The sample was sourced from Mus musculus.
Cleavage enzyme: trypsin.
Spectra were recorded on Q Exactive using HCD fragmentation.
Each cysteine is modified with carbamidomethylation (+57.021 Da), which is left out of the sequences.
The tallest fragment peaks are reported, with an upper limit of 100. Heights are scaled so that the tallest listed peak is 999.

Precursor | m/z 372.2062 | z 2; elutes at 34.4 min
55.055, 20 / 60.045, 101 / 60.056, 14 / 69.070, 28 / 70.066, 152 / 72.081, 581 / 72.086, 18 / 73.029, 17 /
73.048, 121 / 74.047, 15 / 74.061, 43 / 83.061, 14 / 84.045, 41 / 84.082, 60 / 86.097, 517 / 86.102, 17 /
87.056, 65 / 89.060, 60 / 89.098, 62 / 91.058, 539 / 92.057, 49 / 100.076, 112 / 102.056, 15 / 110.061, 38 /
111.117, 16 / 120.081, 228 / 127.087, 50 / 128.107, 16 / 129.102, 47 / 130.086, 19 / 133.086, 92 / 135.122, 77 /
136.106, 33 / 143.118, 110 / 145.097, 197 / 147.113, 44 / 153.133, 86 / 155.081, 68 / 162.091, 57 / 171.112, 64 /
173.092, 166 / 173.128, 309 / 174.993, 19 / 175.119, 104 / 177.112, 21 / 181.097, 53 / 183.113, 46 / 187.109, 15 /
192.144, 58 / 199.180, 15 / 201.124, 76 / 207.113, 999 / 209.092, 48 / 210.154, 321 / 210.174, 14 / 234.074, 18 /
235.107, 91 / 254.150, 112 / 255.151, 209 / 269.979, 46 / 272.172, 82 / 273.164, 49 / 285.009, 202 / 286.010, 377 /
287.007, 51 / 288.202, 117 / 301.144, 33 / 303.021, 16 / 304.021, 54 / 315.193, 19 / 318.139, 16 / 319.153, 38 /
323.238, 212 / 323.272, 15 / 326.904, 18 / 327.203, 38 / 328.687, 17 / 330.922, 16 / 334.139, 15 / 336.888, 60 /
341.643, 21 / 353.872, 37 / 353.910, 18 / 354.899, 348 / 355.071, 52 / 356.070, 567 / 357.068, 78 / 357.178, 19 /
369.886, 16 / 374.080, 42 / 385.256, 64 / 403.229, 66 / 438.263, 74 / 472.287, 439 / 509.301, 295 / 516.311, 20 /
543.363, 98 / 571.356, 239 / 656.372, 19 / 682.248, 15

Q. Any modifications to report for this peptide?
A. Yes, this peptide carries a heavy SILAC label on K7.

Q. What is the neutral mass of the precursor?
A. The expression (m/z − 1.00728) × 2 evaluates to 742.398 Da.

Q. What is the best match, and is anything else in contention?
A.
#1 SFADIGK[Label:13C(6)] (confidence 0.99)

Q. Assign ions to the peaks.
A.
60.045  a1
86.097  immonium L/I
120.081  immonium F
135.122  y1-H2O
136.106  y1-NH3
153.133  y1
192.144  y2-H2O
207.113  a2
210.154  y2
235.107  b2
255.151  y5++
323.238  y3
328.687  y6++
334.139  int FAD
357.178  int ADIG
438.263  y4
509.301  y5
656.372  y6

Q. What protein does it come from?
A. Sodium-driven chloride bicarbonate exchanger (Slc4a10, Q5DTL9), residues 238 to 244 (shared; other genes: 1).

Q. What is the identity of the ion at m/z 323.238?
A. The ion observed at m/z 323.238 is y3. It represents the last 3 residues (IGK), charge 1+.